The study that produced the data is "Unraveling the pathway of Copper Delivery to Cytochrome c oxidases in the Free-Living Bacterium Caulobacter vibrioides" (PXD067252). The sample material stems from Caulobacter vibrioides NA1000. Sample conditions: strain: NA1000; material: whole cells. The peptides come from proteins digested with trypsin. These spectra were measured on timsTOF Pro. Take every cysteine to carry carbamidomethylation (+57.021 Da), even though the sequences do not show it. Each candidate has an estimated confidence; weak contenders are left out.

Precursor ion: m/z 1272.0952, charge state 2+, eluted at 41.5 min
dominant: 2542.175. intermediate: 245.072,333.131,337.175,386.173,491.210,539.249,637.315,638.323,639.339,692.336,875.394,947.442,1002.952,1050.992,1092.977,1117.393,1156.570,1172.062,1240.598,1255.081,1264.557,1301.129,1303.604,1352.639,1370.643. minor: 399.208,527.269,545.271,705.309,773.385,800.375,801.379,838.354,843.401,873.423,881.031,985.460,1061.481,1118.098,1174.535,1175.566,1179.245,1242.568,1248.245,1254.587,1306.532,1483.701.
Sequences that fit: {"AMGIATCEINLEPSANAYVFDEK": "very likely, 90%"}
Modifications: only the fixed ones
Precursor mass error: +1.5 ppm
Explained intensity: 17%
Bond coverage: 8 of 22
From protein: NAD-dependent protein deacylase (cobB, Q9A2S6)
Position in protein: 196-218
Species: Caulobacter vibrioides
Measured neutral mass: 2542.176 Da
Fragment assignments:
b6-H2O 527.269
b6 545.271
y5 637.315
b7 705.309
y6 800.375
b9 947.442
y8 985.460
b10 1061.481
b11-H2O 1156.570
y11 1240.598
b12 1303.604